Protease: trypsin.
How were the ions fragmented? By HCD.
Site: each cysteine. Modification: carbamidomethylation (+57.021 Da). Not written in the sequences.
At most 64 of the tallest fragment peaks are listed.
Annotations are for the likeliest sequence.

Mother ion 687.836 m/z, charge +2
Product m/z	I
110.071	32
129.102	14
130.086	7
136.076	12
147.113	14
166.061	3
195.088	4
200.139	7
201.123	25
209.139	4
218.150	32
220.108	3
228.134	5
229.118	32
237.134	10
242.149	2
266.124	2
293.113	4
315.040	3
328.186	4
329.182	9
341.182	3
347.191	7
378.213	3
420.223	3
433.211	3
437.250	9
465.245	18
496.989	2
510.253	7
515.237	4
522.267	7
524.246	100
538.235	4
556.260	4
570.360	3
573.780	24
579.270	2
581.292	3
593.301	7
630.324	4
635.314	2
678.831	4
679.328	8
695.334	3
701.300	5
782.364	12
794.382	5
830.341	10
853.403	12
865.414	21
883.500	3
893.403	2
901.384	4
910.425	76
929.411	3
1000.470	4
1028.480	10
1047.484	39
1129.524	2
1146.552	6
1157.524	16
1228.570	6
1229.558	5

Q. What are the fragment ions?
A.
147.113: y1
218.150: y2
347.191: y3
510.253: y4
581.292: y5
695.334: y6
782.364: y7
853.403: y8
910.425: y9
1047.484: y10
524.246: y10^2
1146.552: y11
573.780: y11^2
630.324: y12^2
229.118: b2
328.186: b3
465.245: b4
522.267: b5
593.301: b6
794.382: b8
865.414: b9
433.211: b9^2
1028.480: b10
1157.524: b11
579.270: b11^2
129.102: y1-H2O
130.086: y1-NH3
200.139: y2-H2O
329.182: y3-H2O
893.403: y9-NH3
515.237: y10-H2O^2
1129.524: y11-NH3
201.123: a2
437.250: a4
678.831: precursor-H2O^2
679.328: precursor-NH3^2
195.088: int. HG
209.139: int. VH-CO
237.134: int. VH
266.124: int. HGA
293.113: int. YE
110.071: H immonium
136.076: Y immonium

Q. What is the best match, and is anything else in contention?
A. N[Deamidated]IVHGASNAYEAK - almost certain, 99%

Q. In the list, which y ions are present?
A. y1, y2, y3, y4, y5, y6, y7, y8, y9, y10, y11 and y12.